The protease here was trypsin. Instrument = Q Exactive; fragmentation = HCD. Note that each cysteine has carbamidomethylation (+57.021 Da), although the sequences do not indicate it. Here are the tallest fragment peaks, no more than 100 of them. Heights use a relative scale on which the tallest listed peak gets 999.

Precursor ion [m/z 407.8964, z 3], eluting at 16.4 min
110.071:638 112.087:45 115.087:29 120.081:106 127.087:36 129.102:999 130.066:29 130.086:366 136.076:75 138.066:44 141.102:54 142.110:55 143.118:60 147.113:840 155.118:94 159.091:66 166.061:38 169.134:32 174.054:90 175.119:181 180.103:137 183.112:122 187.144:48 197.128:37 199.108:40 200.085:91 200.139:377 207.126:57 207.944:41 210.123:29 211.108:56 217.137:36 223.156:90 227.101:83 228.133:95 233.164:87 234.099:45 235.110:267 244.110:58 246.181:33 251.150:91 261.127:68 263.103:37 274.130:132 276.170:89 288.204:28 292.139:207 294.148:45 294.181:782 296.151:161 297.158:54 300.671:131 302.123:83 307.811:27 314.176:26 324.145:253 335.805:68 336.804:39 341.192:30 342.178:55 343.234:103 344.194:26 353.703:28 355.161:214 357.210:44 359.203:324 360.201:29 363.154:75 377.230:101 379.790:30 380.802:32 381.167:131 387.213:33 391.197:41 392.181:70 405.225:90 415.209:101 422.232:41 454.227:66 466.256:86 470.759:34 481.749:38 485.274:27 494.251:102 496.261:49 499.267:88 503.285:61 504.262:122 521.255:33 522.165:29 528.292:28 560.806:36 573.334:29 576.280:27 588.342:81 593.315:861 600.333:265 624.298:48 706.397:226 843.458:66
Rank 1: HWGIKPEQVK
Conf.: 99%
Matched intensity: 38% | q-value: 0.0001 | Measured neutral mass: 1220.667 Da | Order not fixed by the main ion series: H1-W2, E7-Q8
Ion assignments: [(147.113, "y1"), (246.181, "y2"), (503.285, "y4"), (600.333, "y5"), (300.671, "y5++"), (324.145, "b2"), (381.167, "b3"), (494.251, "b4"), (360.201, "b6++"), (129.102, "y1-H2O"), (130.086, "y1-NH3"), (357.210, "y3-NH3"), (485.274, "y4-H2O"), (363.154, "b3-H2O"), (296.151, "a2"), (466.256, "a4"), (355.161, "int. PEQ"), (454.227, "int. PEQV"), (110.071, "imm. H"), (159.091, "imm. W")]